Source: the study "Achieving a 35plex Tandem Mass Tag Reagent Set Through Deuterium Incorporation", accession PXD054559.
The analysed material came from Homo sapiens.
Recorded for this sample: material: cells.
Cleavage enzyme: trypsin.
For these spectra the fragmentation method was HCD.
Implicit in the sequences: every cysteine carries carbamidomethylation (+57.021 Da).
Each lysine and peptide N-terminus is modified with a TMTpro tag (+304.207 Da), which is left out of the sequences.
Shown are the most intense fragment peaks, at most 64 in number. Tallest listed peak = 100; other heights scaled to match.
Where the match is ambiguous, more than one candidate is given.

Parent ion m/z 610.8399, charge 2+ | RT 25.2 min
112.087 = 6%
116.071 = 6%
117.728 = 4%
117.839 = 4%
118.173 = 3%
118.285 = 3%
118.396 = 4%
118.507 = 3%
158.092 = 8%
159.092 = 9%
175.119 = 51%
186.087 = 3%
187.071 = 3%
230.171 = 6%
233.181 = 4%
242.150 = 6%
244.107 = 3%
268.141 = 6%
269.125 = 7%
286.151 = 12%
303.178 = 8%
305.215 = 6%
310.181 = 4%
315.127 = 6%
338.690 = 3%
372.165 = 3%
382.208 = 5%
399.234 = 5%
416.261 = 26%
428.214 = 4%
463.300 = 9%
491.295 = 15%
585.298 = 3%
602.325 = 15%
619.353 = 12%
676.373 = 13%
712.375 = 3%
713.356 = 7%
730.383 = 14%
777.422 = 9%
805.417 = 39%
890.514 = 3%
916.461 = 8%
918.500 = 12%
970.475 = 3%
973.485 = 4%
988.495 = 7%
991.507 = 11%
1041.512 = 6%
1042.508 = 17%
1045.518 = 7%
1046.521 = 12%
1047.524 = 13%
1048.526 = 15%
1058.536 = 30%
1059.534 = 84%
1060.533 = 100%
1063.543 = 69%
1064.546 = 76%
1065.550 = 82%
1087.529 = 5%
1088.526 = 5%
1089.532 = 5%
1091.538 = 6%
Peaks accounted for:
175.119 y1
303.178 y2
416.261 y3
602.325 y5
730.383 y6
491.295 b1
619.353 b2
676.373 b3
805.417 b4
918.500 b5
158.092 y1-NH3
286.151 y2-NH3
399.234 y3-NH3
585.298 y5-NH3
712.375 y6-H2O
713.356 y6-NH3
463.300 a1
777.422 a4
315.127 internal-QGE
428.214 internal-QGEL
112.087 Imm-R-NH3
159.092 Imm-W
305.215 cleaved tag
Proposed peptide: WQGELQR - near certain
Modified residues: only the fixed ones
Formula: C48[13C]7H86N14[15N]2O15
Theoretical neutral mass: 1219.6634 Da
Share of listed intensity explained: 31%
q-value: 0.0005
Protein's organism: Homo sapiens
Precursor neutral mass: 1219.665 Da